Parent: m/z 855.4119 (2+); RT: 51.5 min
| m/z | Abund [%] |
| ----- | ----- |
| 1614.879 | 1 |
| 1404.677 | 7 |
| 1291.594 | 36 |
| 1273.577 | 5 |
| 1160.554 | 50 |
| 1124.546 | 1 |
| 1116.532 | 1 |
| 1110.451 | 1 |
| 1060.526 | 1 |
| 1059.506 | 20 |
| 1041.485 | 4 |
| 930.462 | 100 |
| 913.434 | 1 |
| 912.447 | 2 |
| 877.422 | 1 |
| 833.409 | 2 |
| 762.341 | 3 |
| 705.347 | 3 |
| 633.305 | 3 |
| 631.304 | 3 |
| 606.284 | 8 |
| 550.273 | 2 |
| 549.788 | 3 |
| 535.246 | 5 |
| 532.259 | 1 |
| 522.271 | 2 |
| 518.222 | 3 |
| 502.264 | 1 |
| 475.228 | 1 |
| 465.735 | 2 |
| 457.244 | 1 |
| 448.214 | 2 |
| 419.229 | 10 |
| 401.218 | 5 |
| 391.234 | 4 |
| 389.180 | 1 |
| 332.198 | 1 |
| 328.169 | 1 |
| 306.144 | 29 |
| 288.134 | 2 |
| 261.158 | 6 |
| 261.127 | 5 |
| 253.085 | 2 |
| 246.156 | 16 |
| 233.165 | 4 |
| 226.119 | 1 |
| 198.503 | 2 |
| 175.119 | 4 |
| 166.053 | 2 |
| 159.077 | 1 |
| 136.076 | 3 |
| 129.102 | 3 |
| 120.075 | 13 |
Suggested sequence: SAFLMTEPQVASSDAR
P(correct): 99%
Calculated monoisotopic mass: 1708.8090 Da
Precursor mass error: +0.1 ppm
Share of listed intensity explained: 87%
Backbone bonds with an ion: 13 of 15
Source protein: Uncharacterized protein (SMACR_07559, A0A8S8ZYA4)
Species: Sordaria macrospora
Observed mass: 1708.809 Da
Explained peaks: 159.08 b2, 175.12 y1, 226.12 int(PQ), 233.17 int(FL-CO), 246.16 y2, 261.16 int(FL), 288.13 b3-H2O, 306.14 b3, 332.20 int(AFL), 391.23 a4, 401.22 b4-H2O, 419.23 b4, 448.21 y4, 465.74 y9²⁺, 518.22 y5-NH3, 522.27 a5, 532.26 b5-H2O, 535.25 y5, 550.27 b5, 606.28 y6, 633.31 b6-H2O, 705.35 y7, 762.34 b7-H2O, 833.41 y8, 912.45 y9-H2O, 913.43 y9-NH3, 930.46 y9, 1041.49 y10-H2O, 1059.51 y10, 1160.55 y11, 1273.58 y12-H2O, 1291.59 y12, 1404.68 y13

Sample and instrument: The sample was taken from Sordaria macrospora. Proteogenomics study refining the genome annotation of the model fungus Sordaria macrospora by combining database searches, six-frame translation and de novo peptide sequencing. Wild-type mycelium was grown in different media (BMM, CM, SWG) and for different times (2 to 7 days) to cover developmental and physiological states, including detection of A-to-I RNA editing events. Sample details: strain: R19027 (wild type); genotype: wild type; genome: PRJNA391581; material: mycelium; time: 7 days; medium: BMM liquid medium; method: trypsin digestion, pH 8. enzyme=trypsin.